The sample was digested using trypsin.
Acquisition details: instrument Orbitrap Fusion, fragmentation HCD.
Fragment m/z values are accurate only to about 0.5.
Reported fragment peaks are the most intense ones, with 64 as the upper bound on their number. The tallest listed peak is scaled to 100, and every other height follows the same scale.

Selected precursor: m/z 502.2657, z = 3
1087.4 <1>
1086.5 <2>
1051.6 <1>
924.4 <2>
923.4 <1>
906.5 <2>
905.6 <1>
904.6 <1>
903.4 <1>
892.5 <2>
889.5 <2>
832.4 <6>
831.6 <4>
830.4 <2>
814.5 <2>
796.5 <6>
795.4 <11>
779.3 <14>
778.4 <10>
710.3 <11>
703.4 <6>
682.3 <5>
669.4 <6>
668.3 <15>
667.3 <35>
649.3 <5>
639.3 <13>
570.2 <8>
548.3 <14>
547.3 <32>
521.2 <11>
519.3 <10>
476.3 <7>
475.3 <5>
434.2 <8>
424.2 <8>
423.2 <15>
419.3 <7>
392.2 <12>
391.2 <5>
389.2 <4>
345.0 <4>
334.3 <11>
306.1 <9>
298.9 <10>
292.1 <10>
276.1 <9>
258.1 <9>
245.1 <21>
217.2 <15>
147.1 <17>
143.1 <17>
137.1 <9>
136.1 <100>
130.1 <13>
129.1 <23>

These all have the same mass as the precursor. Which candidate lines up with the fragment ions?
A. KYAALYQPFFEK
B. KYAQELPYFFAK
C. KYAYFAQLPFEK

Answer: A
b and y ions matched in the spectrum: 13 for A, 3 for B and 5 for C.

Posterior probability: 99%
Peak annotations:
| m/z | ion |
|---|---|
| 129.1 | y1-H2O |
| 136.1 | immonium Y |
| 147.1 | y1 |
| 258.1 | y2-H2O |
| 276.1 | y2 |
| 292.1 | b2 |
| 334.3 | y5++ |
| 389.2 | y6-H2O++ |
| 423.2 | y3 |
| 434.2 | b4 |
| 519.3 | a5 |
| 547.3 | b5 |
| 548.3 | b5 isotope |
| 570.2 | y4 |
| 649.3 | y5-H2O |
| 667.3 | y5 |
| 668.3 | y5 isotope |
| 710.3 | b6 |
| 778.4 | y6-NH3 |
| 795.4 | y6 |
| 796.5 | y6 isotope |